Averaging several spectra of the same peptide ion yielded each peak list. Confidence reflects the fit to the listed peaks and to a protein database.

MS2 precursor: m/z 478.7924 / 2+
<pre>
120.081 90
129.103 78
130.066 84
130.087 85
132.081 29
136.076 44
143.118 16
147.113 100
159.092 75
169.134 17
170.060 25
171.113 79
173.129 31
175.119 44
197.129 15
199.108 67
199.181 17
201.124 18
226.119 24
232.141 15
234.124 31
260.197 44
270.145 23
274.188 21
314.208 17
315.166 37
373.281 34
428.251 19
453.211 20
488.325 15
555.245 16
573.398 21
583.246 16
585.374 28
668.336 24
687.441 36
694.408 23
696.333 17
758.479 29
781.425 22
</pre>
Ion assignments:
- 147.113: y1
- 260.197: y2
- 373.281: y3
- 573.398: y5
- 687.441: y6
- 758.479: y7
- 199.108: b2
- 270.145: b3
- 129.103: y1-H2O
- 130.087: y1-NH3
- 453.211: b5-H2O
- 171.113: a2
- 314.208: internal-SIL
- 315.166: internal-NSI
- 428.251: internal-NSIL
Best match: [Formyl]-GIANSILIK
How sure: 99%
Competing matches: none in contention
Modified residues: formylation on the N-terminus
Molecular formula: C43H77N11O13
Source protein: Enolase (eno, P0A6P9)
Protein positions: 334-342
Protein's organism: Escherichia coli
Order taken from the database: G1-I2, S5-I6

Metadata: The sample originates from Escherichia coli. Method used for fragmentation: HCD.